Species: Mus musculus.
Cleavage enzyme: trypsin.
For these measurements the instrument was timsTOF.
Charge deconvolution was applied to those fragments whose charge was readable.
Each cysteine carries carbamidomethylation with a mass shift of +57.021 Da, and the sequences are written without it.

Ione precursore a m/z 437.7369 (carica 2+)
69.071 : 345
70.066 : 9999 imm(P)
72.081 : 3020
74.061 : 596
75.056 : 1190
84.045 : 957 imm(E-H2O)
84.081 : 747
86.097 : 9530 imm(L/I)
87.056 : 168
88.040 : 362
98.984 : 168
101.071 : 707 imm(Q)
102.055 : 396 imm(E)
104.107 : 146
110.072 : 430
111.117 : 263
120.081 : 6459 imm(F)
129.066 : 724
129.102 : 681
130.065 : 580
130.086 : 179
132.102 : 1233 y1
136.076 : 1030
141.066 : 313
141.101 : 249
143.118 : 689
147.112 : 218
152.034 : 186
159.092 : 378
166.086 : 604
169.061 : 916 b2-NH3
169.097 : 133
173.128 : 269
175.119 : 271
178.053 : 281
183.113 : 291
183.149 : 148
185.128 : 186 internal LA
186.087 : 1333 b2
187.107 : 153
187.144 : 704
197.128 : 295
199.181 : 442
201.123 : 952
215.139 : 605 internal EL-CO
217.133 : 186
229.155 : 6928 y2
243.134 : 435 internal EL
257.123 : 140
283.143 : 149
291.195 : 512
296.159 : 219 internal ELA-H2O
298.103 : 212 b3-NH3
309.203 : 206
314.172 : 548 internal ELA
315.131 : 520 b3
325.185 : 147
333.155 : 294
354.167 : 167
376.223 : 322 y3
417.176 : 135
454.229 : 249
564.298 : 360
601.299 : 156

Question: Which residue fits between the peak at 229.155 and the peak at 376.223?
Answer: Gap of 147.068 observed, consistent with residue mass 147.068 for phenylalanine (F).

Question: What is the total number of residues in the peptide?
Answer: Residue count: 8.

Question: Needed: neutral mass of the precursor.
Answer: The calculation (m/z − 1.00728) × 2 returns 873.459 Da.

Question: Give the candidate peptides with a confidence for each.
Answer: GQELAFPL 90%

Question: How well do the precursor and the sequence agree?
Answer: The theoretical m/z is 437.7371, which gives an error of -0.4 ppm.

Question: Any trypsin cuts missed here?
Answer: Missed sites: 0.

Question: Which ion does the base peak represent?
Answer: What appears at m/z 70.066 is imm(P), namely the immonium ion of proline.

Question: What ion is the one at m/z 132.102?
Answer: What appears at m/z 132.102 is y1, namely the last residue (L), charge 1+.